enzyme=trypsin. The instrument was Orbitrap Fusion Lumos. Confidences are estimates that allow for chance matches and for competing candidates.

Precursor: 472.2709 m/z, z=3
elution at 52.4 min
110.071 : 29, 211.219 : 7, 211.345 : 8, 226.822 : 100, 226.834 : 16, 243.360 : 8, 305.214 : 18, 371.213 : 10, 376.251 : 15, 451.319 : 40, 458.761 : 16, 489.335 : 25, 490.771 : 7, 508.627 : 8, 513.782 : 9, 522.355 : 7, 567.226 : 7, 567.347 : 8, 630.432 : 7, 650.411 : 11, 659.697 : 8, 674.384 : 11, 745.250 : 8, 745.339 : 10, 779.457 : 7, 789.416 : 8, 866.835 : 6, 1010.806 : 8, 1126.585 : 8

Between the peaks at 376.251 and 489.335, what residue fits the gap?
Difference 113.084, in line with leucine or isoleucine (L/I) (residue mass 113.084).

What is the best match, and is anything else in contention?
[TMTpro]-AIHDVADLTR
Confidence: confident, 99%

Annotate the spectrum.
110.071 -> imm(H), 305.214 -> tag ion, 371.213 -> b4^2+, 376.251 -> b1, 489.335 -> b2, 513.782 -> b7^2+, 674.384 -> y6, 789.416 -> y7

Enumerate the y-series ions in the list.
y6 and y7.